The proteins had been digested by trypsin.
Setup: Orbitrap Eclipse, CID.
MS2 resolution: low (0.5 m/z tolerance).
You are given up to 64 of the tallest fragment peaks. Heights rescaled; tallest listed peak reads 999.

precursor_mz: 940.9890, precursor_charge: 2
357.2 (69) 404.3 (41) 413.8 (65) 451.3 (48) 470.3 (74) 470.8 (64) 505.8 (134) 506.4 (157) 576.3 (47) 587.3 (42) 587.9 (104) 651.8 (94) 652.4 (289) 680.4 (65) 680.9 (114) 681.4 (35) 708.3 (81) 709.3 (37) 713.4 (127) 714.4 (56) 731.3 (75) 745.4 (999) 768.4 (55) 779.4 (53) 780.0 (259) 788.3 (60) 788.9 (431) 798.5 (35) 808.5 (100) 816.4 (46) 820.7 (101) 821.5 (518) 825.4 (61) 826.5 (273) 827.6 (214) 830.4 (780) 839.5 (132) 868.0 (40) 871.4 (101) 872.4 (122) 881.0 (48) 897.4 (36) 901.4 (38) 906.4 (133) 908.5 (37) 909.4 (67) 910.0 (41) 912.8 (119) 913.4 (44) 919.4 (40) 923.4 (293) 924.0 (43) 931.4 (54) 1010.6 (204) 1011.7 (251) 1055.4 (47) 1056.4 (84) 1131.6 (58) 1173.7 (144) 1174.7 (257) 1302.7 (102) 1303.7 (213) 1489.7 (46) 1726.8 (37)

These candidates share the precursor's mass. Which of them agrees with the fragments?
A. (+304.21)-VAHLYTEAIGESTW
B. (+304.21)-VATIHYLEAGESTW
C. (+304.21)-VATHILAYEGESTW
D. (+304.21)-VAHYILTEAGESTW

(C)
b and y ions with a match: 6 for A, 10 for B, 16 for C and 7 for D.

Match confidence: high, 99%
Matched peaks: {"y6": 708.3, "y7": 871.4, "y9": 1055.4, "b1": 404.3, "b3": 576.3, "b4": 713.4, "b5": 826.5, "b7": 1010.6, "b7++": 505.8, "b8": 1173.7, "b9": 1302.7, "b9++": 651.8, "b10++": 680.9, "b11++": 745.4, "b5-H2O": 808.5, "a5": 798.5, "y6 iso1": 709.3, "b4 iso1": 714.4}